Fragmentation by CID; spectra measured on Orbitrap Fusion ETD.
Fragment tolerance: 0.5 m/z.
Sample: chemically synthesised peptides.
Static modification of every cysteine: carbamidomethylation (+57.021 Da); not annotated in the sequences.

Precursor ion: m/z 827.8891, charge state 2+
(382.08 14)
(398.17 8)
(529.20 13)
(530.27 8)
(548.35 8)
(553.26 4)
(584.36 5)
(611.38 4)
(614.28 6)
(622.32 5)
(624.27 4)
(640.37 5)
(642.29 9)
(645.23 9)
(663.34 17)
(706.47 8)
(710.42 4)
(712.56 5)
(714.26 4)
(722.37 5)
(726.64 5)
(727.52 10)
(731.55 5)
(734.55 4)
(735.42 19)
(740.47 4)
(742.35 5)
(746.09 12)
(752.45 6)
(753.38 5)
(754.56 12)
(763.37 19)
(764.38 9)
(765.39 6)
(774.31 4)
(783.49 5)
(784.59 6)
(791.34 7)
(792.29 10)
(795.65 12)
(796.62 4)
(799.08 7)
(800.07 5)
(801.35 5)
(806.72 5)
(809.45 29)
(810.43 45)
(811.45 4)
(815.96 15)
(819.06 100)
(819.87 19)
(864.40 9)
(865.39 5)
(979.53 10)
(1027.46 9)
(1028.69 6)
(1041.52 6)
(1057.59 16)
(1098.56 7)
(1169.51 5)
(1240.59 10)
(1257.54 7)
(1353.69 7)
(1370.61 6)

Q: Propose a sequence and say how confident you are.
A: QDLEAAYHITDIHE [99%]

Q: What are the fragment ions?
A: 398.17 is y3, 529.20 is a5, 611.38 is b6-NH3, 614.28 is y5, 706.47 is y12++, 727.52 is y6, 754.56 is b13++, 763.37 is a7, 774.31 is b7-NH3, 791.34 is b7, 819.06 is precursor-H2O++, 864.40 is y7, 865.39 is y7 iso1, 1027.46 is y8, 1041.52 is b9, 1098.56 is y9, 1169.51 is y10, 1240.59 is b11-NH3, 1257.54 is b11, 1353.69 is b12-NH3, 1370.61 is b12

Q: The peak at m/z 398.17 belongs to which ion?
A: The ion observed at m/z 398.17 is y3. It represents the last 3 residues (IHE), charge 1+.

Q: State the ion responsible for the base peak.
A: The ion observed at m/z 819.06 is precursor-H2O++. It represents the whole peptide after loss of water.

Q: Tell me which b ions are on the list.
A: b7, b9, b11, b12 and b13.

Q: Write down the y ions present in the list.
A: y3, y5, y6, y7, y8, y9, y10 and y12.